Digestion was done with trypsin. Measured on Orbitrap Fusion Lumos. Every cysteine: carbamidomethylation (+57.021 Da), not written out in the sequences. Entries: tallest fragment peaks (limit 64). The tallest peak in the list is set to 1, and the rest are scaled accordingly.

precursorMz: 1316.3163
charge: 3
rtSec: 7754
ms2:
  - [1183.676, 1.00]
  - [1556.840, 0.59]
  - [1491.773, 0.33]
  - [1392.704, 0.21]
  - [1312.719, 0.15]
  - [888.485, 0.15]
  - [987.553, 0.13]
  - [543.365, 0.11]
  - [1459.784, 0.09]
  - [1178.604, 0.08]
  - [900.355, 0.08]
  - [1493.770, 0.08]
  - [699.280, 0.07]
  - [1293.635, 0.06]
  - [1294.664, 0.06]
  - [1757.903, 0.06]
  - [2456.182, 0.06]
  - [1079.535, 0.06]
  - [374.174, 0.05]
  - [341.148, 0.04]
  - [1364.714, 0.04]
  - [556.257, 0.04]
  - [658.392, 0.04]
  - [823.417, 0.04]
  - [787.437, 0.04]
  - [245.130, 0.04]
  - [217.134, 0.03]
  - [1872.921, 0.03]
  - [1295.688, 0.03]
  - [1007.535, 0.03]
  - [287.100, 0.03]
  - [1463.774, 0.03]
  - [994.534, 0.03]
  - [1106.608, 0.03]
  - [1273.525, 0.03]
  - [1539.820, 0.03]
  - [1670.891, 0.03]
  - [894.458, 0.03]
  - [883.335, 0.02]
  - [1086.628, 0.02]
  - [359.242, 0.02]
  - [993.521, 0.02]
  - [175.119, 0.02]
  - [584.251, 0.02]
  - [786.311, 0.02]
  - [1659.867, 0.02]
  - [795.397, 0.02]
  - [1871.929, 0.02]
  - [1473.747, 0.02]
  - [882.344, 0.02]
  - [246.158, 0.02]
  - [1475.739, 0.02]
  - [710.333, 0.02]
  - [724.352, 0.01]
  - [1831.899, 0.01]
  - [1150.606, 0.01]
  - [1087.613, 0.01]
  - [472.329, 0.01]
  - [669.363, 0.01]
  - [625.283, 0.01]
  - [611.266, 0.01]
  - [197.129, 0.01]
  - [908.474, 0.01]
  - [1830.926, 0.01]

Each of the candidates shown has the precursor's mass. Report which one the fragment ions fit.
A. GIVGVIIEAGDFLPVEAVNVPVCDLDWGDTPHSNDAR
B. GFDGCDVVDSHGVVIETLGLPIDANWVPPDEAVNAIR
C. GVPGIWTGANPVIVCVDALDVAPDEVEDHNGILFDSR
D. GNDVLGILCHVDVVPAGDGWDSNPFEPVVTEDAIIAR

D. Count of matched b and y ions: 2 for A, 4 for B, 1 for C and 27 for D.

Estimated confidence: 99%
Annotation:
175.119  y1
246.158  y2
359.242  y3
472.329  y4
543.365  y5
658.392  y6
787.437  y7
888.485  y8
987.553  y9
1086.628  y10
1183.676  y11
1312.719  y12
1459.784  y13
1556.840  y14
1670.891  y15
1757.903  y16
2456.182  y23
1830.926  y34^2+
287.100  b3
669.363  b7
1079.535  b10
1178.604  b11
1293.635  b12
1392.704  b13
1491.773  b14
1659.867  b16
1831.899  b18
1295.688  y12-17
1539.820  y14-17
1473.747  b14-18
1871.929  b19-17
1150.606  a11
1364.714  a13
1463.774  a14
197.129  internal VP
217.134  internal PF-28
245.130  internal PF
341.148  internal PAGD
374.174  internal PFE
584.251  internal PAGDGW
1872.921  b19-17 isotope